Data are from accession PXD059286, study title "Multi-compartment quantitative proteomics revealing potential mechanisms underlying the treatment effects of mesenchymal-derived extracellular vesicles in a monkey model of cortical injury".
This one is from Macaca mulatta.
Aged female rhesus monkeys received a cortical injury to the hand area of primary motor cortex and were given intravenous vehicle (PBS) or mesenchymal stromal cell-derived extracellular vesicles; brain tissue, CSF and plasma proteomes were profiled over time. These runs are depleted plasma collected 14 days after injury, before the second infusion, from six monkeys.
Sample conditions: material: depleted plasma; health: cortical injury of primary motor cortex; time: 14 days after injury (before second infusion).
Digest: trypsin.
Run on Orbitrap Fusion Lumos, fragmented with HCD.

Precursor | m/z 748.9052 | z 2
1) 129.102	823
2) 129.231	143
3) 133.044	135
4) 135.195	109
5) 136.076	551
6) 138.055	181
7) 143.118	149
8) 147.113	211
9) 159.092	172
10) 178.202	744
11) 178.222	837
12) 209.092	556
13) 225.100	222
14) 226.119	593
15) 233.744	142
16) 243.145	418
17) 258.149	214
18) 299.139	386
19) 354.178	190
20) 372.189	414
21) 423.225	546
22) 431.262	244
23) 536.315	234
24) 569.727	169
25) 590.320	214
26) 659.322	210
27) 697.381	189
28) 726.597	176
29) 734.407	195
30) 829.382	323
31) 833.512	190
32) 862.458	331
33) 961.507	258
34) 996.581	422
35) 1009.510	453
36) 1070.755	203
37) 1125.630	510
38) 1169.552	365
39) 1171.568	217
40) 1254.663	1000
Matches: {"NKEEYLALIFEK": "99%"}
Modified residues: none | Precursor mass error: +2.4 ppm | Intensity explained: 48% | Observed mass: 1495.796 Da | Order not shown by the fragments: N1-K2, L6-L8, F10-E11
Fragment assignments: 129.102 (y1-H2O), 136.076 (immonium Y), 147.113 (y1), 226.119 (b2-NH3), 243.145 (b2), 258.149 (y2-H2O), 354.178 (b3-H2O), 372.189 (b3), 423.225 (y3), 536.315 (y4), 833.512 (y7), 961.507 (b8), 996.581 (y8), 1125.630 (y9), 1254.663 (y10)